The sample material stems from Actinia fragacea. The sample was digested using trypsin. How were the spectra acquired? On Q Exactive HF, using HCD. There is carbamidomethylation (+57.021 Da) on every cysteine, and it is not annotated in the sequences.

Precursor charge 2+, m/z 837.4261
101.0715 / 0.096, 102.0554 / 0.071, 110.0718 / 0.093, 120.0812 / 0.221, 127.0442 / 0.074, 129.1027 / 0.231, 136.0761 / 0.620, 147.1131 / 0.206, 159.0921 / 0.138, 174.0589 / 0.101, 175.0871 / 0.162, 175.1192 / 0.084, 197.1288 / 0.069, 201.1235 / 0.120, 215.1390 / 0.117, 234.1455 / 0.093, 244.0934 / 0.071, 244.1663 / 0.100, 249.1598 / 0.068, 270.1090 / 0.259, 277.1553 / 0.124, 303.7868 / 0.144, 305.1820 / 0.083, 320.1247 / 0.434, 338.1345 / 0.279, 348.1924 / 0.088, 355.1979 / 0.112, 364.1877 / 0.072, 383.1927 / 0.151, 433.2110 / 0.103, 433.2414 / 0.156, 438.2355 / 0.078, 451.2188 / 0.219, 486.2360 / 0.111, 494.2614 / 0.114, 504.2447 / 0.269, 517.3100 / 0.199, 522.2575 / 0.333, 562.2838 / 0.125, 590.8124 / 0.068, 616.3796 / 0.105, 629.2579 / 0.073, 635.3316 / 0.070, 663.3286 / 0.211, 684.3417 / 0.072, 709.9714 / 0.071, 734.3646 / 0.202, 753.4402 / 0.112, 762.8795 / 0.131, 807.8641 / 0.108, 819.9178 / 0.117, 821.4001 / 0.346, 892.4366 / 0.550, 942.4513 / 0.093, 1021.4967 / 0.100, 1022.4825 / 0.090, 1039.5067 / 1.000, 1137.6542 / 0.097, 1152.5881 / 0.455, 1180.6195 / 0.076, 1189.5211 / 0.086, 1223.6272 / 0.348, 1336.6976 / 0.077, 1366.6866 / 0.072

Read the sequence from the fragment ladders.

Given a precursor m/z of 837.4261 and a charge of 2+, the neutral mass equals 1672.838 Da.

y series from the C-terminal end, starting value H2O + H+ (19.018):
y1 147.1131: +128.0953 = K
y2 234.1455: +87.0324 = S
y3 305.1820: +71.0365 = A
y4 433.2414: +128.0594 = Q
y5 562.2838: +129.0424 = E
y6 663.3286: +101.0448 = T
y7 734.3646: +71.0360 = A
y8 821.4001: +87.0355 = S
y9 892.4366: +71.0365 = A
y10 1039.5067: +147.0701 = F
y11 1152.5881: +113.0814 = L/I
y12 1223.6272: +71.0391 = A
Last y ion to whole peptide (MH+): 450.22 = a gap of unknown composition

b series, N-terminal end first, starting from the mass of a proton (1.007):
b ion 338.1345: +337.1272 = a gap of unknown composition
b ion 451.2188: +113.0843 = L/I
b ion 522.2575: +71.0387 = A

Putting the steps together: {337.1272}LALFASATEQASK. This is not a full sequence. L = Leu or Ile.

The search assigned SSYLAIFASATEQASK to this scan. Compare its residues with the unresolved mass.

- SSY: calculated 337.127, observed 337.1272
Its calculated mass is 1672.831 Da, and the precursor gives 1672.838.

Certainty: confident, 99%
Fragment matches:
- immonium Q, 101.0715
- immonium E, 102.0554
- immonium F, 120.0812
- y1-H2O, 129.1027
- immonium Y, 136.0761
- y1, 147.1131
- y2, 234.1455
- internal-YL-CO, 249.1598
- internal-YL, 277.1553
- y3, 305.1820
- b3-H2O, 320.1247
- b3, 338.1345
- internal-YLA, 348.1924
- internal-SYL, 364.1877
- b4-H2O, 433.2110
- y4, 433.2414
- b4, 451.2188
- a5, 494.2614
- b5-H2O, 504.2447
- b5, 522.2575
- y5, 562.2838
- y6, 663.3286
- y7, 734.3646
- y8, 821.4001
- y9, 892.4366
- y10-H2O, 1021.4967
- y10-NH3, 1022.4825
- y10, 1039.5067
- y11, 1152.5881
- y12, 1223.6272